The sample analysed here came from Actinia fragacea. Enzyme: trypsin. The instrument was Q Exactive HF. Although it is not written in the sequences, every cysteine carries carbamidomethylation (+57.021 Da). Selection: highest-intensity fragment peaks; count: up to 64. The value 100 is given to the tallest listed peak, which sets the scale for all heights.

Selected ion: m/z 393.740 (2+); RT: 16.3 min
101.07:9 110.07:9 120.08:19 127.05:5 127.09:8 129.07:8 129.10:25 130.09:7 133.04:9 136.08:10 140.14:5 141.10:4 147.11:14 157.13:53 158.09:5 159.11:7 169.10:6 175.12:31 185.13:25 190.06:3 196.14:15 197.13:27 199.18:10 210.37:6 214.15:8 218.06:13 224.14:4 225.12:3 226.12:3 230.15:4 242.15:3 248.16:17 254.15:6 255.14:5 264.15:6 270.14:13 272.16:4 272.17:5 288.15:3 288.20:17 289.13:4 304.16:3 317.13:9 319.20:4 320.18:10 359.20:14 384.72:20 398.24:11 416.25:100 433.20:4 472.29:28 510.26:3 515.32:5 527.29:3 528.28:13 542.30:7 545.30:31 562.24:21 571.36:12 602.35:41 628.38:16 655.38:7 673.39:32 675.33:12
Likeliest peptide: LASVPATK, confident
Mods: none
Molecular formula: C35H63N9O11
Calculated monoisotopic mass: 785.4647 Da
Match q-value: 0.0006
Protein: acetyl-CoA C-acetyltransferase (LOC116304251, A0A6P8IS66)
Position in protein: 52-59
Stretches of unproven order: none
Peak identities:
- y1-H2O, 129.10
- y1-NH3, 130.09
- y1, 147.11
- a2, 157.13
- b2, 185.13
- y2-H2O, 230.15
- y2, 248.16
- b3-H2O, 254.15
- int(PAT), 270.14
- b3, 272.16
- y3, 319.20
- y4-H2O, 398.24
- y4, 416.25
- y5, 515.32
- y6, 602.35
- y7-H2O, 655.38
- y7, 673.39